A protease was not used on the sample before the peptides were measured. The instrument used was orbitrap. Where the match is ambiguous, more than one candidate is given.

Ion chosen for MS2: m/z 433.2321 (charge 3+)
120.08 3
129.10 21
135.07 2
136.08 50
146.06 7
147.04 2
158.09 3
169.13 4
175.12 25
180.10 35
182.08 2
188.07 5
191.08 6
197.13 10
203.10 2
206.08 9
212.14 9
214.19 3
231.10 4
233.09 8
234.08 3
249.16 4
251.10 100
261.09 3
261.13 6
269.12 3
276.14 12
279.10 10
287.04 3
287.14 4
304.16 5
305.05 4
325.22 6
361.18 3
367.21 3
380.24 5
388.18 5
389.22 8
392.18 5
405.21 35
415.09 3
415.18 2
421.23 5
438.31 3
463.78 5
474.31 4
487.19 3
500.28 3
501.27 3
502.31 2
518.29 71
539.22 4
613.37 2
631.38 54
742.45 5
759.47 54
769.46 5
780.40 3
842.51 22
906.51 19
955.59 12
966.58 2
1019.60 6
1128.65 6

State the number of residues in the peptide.
The peptide is 10 residues long.

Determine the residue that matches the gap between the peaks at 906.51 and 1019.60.
The interval measures 113.09 and matches leucine or isoleucine (L/I), residue mass 113.08.

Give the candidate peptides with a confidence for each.
1. DYLM[Oxidation]KILTER: firm, 99%

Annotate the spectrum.
136.08: Y immonium, 158.09: y1-NH3, 175.12: y1, 203.10: internal TE-CO, 231.10: internal TE, 251.10: a2, 261.09: b2-H2O, 261.13: internal LM[Oxidation], 276.14: internal M[Oxidation]K, 279.10: b2, 287.14: y2-NH3, 304.16: y2, 380.24: y6²⁺, 388.18: y3-NH3, 389.22: internal LM[Oxidation]K, 392.18: b3, 405.21: y3, 500.28: y4-H2O, 501.27: y4-NH3, 502.31: internal LM[Oxidation]KI, 518.29: y4, 539.22: b4, 613.37: y5-H2O, 631.38: y5, 742.45: y6-NH3, 759.47: y6, 780.40: b6, 842.51: y7-CH4SO, 906.51: y7, 955.59: y8-CH4SO, 1019.60: y8

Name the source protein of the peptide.
Actin, cytoplasmic 2 (ACTG1, P63261), residues 187 to 196 (not unique: other genes encoding it, 10).

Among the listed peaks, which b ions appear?
b2, b3, b4 and b6.

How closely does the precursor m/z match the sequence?
Calculated m/z 433.2322 implies an error of -0.2 ppm.